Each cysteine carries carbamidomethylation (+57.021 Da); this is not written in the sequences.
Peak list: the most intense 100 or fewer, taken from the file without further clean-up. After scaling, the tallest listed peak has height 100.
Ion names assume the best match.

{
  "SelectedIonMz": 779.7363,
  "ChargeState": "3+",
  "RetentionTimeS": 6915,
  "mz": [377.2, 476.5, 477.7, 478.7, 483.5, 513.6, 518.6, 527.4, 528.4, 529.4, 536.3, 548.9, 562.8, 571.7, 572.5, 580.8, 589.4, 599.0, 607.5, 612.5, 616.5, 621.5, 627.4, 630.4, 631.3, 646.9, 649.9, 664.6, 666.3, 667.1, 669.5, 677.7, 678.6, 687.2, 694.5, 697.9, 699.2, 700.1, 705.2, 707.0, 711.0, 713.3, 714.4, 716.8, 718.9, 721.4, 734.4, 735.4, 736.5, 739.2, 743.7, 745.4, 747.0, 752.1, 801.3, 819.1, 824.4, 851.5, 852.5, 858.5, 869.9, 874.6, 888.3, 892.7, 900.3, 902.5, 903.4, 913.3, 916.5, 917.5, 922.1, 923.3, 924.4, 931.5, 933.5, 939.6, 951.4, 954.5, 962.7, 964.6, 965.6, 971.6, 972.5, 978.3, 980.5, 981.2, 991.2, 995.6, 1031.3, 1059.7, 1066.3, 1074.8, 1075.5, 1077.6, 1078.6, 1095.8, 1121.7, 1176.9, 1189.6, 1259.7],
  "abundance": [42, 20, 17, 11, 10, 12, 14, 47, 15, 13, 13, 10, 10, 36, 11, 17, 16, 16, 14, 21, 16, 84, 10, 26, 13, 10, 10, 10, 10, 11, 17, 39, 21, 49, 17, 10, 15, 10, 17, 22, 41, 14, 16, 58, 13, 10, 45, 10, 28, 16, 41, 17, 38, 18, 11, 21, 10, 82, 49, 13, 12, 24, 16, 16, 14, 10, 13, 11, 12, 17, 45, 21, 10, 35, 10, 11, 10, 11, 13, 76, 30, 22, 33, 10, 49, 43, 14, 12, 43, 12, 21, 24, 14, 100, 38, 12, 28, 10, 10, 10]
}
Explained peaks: [(377.2, "y(3) +TEK"), (589.4, "y(5) +IV"), (736.5, "y(6) +F"), (851.5, "y(7) +D"), (964.6, "y(8) +L"), (1077.6, "y(9) +I"), (1074.8, "y(18) 2+"), (716.8, "y(18) 3+"), (745.4, "b(7)"), (580.8, "b(10) 2+ +WQT"), (1259.7, "b(11) +V"), (687.2, "b(12) 2+ +I"), (743.7, "b(13) 2+ +L"), (874.6, "b(15) 2+ +DF"), (980.5, "b(17) 2+ +IV"), (1031.3, "b(18) 2+ +T"), (1095.8, "b(19) 2+ +E"), (621.5, "b(11)-H2O 2+"), (734.4, "b(13)-H2O 2+"), (922.1, "b(16)-H2O 2+"), (630.4, "b(11) 2+ or y(11)-H2O 2+"), (852.5, "y(7) 13C"), (965.6, "y(8) 13C"), (1078.6, "y(9) 13C")]
Sequence: TSPDKSEWQTVILDFIVTEK as its M+1 isotope [strong]
PTMs: none
Formula: C106H166N24O35
Monoisotopic mass: 2335.1947 Da
From protein: Lon protease (lon, Q600B5)
Organism: Mesomycoplasma hyopneumoniae
Measured neutral mass: 2336.187 Da (M+1 peak)
Order not shown by the fragments: T1-S2, P3-E7, W8-T10, I16-V17

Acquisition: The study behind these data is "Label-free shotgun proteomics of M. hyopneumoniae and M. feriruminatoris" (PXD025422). Species in the dataset: Mesomycoplasma hyopneumoniae 232 and Mycoplasma feriruminatoris. Washed cell pellets lysed in urea or SDS (FASP) buffer, reduced, alkylated, digested with Lys-C then trypsin, C18 desalted; nanoLC C18 120 min gradient on LTQ-Orbitrap Velos Pro, positive DDA top-20 CID. The sample was digested using trypsin. These are CID spectra acquired on LTQ Orbitrap Velos. Fragments were measured at unit resolution, so match them within 0.5 m/z.